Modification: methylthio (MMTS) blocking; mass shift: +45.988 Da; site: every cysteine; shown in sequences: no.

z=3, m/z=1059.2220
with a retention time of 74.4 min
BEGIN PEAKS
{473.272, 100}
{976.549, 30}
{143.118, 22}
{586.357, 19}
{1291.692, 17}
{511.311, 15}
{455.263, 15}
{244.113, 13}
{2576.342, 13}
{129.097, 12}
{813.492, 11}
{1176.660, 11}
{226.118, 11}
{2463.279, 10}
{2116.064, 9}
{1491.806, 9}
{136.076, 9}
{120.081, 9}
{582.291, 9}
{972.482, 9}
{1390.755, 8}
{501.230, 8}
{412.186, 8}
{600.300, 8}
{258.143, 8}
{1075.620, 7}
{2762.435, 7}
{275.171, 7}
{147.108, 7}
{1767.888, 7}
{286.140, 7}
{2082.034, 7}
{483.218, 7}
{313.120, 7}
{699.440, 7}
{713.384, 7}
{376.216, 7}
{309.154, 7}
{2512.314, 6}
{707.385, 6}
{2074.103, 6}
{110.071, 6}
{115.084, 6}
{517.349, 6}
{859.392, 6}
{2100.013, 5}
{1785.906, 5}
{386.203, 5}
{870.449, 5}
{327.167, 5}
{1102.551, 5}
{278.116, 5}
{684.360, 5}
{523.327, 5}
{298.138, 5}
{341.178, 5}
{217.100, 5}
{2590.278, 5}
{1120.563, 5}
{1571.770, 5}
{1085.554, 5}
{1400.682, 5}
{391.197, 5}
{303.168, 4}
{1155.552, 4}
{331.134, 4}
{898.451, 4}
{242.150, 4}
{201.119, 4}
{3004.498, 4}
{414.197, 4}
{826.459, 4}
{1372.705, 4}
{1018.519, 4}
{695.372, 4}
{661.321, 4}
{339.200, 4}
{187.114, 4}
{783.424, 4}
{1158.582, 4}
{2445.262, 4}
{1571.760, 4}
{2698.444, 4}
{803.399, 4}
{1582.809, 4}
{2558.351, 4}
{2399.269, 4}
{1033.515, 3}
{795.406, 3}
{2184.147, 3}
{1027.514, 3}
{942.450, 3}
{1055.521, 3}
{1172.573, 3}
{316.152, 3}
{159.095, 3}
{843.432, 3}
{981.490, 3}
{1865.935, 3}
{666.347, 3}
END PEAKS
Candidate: no confident match

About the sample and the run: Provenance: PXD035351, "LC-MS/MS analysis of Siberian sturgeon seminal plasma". The origin of the sample is Acipenser baerii. Recorded for this sample: material: seminal plasma; treatment: LH-RH injection. Proteins were subjected to digestion with trypsin. Mass spectrometer used: Orbitrap Exploris 480.